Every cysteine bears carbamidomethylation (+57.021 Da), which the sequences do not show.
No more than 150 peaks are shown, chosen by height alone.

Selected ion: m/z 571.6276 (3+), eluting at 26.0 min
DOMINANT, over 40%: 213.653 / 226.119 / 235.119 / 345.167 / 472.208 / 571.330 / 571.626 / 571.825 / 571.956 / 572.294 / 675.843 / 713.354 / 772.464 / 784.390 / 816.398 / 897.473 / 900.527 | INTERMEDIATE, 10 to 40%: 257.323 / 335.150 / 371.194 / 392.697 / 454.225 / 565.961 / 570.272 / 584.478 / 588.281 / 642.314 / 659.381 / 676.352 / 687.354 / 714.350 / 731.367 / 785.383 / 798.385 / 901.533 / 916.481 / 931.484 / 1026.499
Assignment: HPQPGAVELAAK(+42.01)HCR (prob. 0.99)
Monoisotopic mass: 1711.8577 Da; Intensity explained: 63%; Source protein: Multifunctional protein CAD (CAD, P27708); Organism: Homo sapiens; Measured neutral mass: 1711.861 Da
Peak identities: 226.12 int PQ, 235.12 b2, 335.15 y2, 345.17 b3-H2O, 392.70 y6^2, 454.23 int PGAVE, 472.21 y3, 571.63 prec^3, 571.96 prec^3 iso1, 572.29 prec^3 iso2, 588.28 b6, 642.31 y4, 675.84 y12^2, 687.35 b7, 713.35 y5, 714.35 y5 iso1, 731.37 y13-NH3^2, 784.39 y6, 798.39 b8-H2O, 816.40 b8, 897.47 y7, 1026.50 y8

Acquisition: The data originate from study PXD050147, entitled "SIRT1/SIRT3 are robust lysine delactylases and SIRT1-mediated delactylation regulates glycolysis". Taxon: Homo sapiens. Sample details: strain: HepG2; material: cells; health: hepatoblastoma; genotype: wild type; extract: lysine acetylation peptide enrichment (pan anti-Kac). The proteins had been digested by trypsin. How were the spectra acquired? On Q Exactive HF, using HCD.